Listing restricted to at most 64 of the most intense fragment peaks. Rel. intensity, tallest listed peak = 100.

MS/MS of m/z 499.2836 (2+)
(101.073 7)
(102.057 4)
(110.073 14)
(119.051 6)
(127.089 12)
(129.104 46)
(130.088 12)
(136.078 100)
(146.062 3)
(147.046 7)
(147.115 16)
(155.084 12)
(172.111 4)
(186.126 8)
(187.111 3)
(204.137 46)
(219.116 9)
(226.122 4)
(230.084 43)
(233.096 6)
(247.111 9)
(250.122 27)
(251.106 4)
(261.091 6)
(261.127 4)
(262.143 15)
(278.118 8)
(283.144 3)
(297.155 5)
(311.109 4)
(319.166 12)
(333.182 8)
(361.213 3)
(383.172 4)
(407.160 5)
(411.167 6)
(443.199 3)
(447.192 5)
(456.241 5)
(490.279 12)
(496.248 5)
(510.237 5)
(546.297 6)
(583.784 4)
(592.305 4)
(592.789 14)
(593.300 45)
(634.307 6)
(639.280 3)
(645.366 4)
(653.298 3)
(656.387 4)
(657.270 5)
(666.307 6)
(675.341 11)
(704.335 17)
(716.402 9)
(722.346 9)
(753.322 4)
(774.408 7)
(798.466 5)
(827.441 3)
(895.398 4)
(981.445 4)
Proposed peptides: {"QAAAAYFKK": "50%"}
Ions assigned:
(101.073 7) [a1]
(102.057 4) [n/a]
(110.073 14) [n/a]
(119.051 6) [n/a]
(127.089 12) [n/a]
(129.104 46) [n/a]
(130.088 12) [y1-NH3]
(136.078 100) [immonium Y]
(146.062 3) [n/a]
(147.046 7) [n/a]
(147.115 16) [y1]
(155.084 12) [n/a]
(172.111 4) [a2]
(186.126 8) [n/a]
(187.111 3) [n/a]
(204.137 46) [n/a]
(219.116 9) [n/a]
(226.122 4) [n/a]
(230.084 43) [n/a]
(233.096 6) [n/a]
(247.111 9) [n/a]
(250.122 27) [n/a]
(251.106 4) [n/a]
(261.091 6) [n/a]
(261.127 4) [n/a]
(262.143 15) [n/a]
(278.118 8) [n/a]
(283.144 3) [n/a]
(297.155 5) [n/a]
(311.109 4) [n/a]
(319.166 12) [n/a]
(333.182 8) [n/a]
(361.213 3) [n/a]
(383.172 4) [n/a]
(407.160 5) [n/a]
(411.167 6) [n/a]
(443.199 3) [n/a]
(447.192 5) [n/a]
(456.241 5) [n/a]
(490.279 12) [prec-H2O 2+]
(496.248 5) [n/a]
(510.237 5) [n/a]
(546.297 6) [n/a]
(583.784 4) [n/a]
(592.305 4) [n/a]
(592.789 14) [n/a]
(593.300 45) [n/a]
(634.307 6) [n/a]
(639.280 3) [n/a]
(645.366 4) [n/a]
(653.298 3) [n/a]
(656.387 4) [y5]
(657.270 5) [n/a]
(666.307 6) [n/a]
(675.341 11) [n/a]
(704.335 17) [n/a]
(716.402 9) [n/a]
(722.346 9) [n/a]
(753.322 4) [n/a]
(774.408 7) [n/a]
(798.466 5) [y7]
(827.441 3) [n/a]
(895.398 4) [n/a]
(981.445 4) [n/a]

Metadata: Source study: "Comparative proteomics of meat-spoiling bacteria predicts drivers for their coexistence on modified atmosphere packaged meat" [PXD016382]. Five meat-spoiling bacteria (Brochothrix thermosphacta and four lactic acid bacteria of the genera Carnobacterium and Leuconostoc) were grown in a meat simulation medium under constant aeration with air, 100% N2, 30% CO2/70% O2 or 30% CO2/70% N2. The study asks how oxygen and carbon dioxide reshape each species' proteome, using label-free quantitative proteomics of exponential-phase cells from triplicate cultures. Conditions of this sample: material: bacterial cells; medium: meat simulation medium; time: exponential growth phase. The digesting enzyme was trypsin. For these measurements the instrument was Q Exactive HF-X and fragmentation was done by HCD.